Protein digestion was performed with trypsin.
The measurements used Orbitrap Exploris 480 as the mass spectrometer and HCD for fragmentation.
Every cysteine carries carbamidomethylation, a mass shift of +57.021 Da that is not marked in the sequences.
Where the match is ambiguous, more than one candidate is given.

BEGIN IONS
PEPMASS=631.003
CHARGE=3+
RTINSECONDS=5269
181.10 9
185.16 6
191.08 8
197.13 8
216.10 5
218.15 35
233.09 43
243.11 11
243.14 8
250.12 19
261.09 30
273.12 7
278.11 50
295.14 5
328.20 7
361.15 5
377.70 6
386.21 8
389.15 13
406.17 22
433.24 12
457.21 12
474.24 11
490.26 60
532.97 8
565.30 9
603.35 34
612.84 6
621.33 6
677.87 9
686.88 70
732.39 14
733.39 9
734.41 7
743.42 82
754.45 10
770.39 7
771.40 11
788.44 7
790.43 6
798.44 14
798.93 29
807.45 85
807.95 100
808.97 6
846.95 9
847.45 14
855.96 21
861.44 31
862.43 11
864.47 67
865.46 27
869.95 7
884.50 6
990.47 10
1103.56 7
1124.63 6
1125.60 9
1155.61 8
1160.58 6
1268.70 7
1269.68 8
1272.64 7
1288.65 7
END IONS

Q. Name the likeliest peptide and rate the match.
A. YNQLLRIEEELGSQAK - 0.99

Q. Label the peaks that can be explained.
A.
int SQ 216.10
y2 218.15
int NQ 243.11
int IE 243.14
a2 250.12
b2-NH3 261.09
int GSQ 273.12
b2 278.11
y3-H2O 328.20
b6-NH3++ 386.21
b3-NH3 389.15
b3 406.17
y4 433.24
y5 490.26
y6 603.35
y11-H2O++ 621.33
y12-H2O++ 677.87
y12++ 686.88
y7 732.39
y13-H2O++ 734.41
y13++ 743.42
b6 788.44
y14-H2O++ 798.44
y14-NH3++ 798.93
y14++ 807.45
y14++ M+1 807.95
y15-NH3++ 855.96
y15++ 864.47
b7-NH3 884.50
y9 990.47
y10 1103.56
b10 1288.65

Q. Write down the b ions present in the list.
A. b2, b3, b6 and b10.